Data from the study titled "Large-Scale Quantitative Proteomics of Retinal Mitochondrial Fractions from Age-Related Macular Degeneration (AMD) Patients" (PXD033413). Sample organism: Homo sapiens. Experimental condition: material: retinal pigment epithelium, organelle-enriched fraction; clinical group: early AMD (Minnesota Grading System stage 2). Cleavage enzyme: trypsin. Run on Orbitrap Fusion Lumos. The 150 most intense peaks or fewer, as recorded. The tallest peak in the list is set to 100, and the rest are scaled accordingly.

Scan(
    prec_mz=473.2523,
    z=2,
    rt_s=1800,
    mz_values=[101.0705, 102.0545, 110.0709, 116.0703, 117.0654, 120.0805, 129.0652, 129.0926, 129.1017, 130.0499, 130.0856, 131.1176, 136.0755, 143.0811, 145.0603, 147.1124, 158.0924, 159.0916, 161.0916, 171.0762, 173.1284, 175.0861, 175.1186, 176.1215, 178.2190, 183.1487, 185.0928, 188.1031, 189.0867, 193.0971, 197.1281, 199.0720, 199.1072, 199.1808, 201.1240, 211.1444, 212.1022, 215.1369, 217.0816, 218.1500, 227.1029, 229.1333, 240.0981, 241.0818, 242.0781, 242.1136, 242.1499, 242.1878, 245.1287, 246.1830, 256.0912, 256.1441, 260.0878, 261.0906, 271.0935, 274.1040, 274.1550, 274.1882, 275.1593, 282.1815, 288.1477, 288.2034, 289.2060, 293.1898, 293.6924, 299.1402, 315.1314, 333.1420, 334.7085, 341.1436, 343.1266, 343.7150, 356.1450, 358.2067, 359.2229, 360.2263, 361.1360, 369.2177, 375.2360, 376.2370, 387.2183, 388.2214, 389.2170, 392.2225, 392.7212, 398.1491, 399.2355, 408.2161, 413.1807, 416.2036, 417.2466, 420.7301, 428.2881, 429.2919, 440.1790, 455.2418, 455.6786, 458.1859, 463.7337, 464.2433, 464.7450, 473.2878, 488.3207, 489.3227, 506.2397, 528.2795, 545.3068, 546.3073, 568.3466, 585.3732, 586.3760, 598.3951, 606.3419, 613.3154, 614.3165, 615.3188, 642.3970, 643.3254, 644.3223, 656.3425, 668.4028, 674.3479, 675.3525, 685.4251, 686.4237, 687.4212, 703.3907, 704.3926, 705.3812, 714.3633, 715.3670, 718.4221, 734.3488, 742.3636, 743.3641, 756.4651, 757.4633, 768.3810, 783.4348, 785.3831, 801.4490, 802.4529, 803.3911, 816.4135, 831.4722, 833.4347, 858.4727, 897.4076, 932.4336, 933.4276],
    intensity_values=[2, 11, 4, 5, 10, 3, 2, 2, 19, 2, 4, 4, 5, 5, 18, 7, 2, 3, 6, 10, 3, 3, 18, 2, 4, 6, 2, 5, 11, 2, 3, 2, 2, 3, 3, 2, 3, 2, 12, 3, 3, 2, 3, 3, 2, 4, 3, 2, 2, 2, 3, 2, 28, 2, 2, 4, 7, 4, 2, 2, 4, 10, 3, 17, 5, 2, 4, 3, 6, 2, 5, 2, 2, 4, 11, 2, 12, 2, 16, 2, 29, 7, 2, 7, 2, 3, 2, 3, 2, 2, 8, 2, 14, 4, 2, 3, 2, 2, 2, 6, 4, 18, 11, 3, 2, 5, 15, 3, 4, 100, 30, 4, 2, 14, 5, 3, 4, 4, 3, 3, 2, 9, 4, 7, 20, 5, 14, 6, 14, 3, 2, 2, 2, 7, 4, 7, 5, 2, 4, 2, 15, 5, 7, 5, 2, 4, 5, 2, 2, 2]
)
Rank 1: SGDTPITVR (almost certain, 99%)
Modifications: none
Theoretical neutral mass: 944.4927 Da
Precursor error: -2.8 ppm
Intensity explained: 48%
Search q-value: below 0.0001
Neutral mass: 944.490 Da
Order not fixed by the main ion series: none
Interpreted peaks: {"175.1186": "y1", "274.1882": "y2", "375.2360": "y3", "488.3207": "y4", "585.3732": "y5", "293.1898": "y5++", "686.4237": "y6", "343.7150": "y6++", "801.4490": "y7", "858.4727": "y8", "145.0603": "b2", "260.0878": "b3", "361.1360": "b4", "458.1859": "b5", "158.0924": "y1-NH3", "358.2067": "y3-NH3", "568.3466": "y5-NH3", "668.4028": "y6-H2O", "334.7085": "y6-H2O++", "783.4348": "y7-H2O", "392.2225": "y7-H2O++", "420.7301": "y8-H2O++", "242.0781": "b3-H2O", "343.1266": "b4-H2O", "440.1790": "b5-H2O", "117.0654": "a2", "333.1420": "a4", "464.2433": "precursor-H2O++", "173.1284": "internal TV-CO", "183.1487": "internal PI-CO", "189.0867": "internal DT-CO", "199.0720": "internal DT-H2O", "199.1072": "internal TP", "201.1240": "internal TV", "211.1444": "internal PI", "217.0816": "internal DT", "256.0912": "internal GDT-H2O", "274.1040": "internal GDT", "176.1215": "y1 13C", "261.0906": "b3 13C", "293.6924": "y5++ 13C", "376.2370": "y3 13C", "392.7212": "y7-H2O++ 13C", "464.7450": "precursor-H2O++ 13C", "489.3227": "y4 13C", "586.3760": "y5 13C", "687.4212": "y6 13C", "802.4529": "y7 13C"}